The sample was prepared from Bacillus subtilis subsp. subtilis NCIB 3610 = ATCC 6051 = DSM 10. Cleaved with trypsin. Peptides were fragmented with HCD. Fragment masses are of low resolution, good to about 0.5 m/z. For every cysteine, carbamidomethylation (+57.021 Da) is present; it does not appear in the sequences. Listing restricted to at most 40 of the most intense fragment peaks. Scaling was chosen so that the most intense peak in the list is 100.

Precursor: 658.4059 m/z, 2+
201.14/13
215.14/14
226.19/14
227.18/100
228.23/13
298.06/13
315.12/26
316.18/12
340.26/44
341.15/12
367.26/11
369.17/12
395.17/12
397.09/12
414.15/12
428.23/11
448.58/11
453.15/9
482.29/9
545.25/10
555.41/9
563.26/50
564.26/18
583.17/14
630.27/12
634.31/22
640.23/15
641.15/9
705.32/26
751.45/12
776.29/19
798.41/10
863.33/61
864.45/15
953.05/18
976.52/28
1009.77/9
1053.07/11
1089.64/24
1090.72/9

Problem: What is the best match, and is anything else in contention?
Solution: LILLSAAAPAFTK
Conf.: confident, 99%
Lower-ranked matches: none found

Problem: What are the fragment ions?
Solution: b2 at 227.18 | y9 at 863.33 | y5 at 563.26 | b3 at 340.26 | y10 at 976.52 | y7 at 705.32 | y11 at 1089.64 | y6 at 634.31 | y8 at 776.29 | y5+i at 564.26 | y9+i at 864.45 | y3 at 395.17 | y5-18 or y11^2 at 545.25 | y11+i at 1090.72 | b4 at 453.15

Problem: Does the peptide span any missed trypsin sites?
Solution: None present.

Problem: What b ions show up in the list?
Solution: b2, b3 and b4.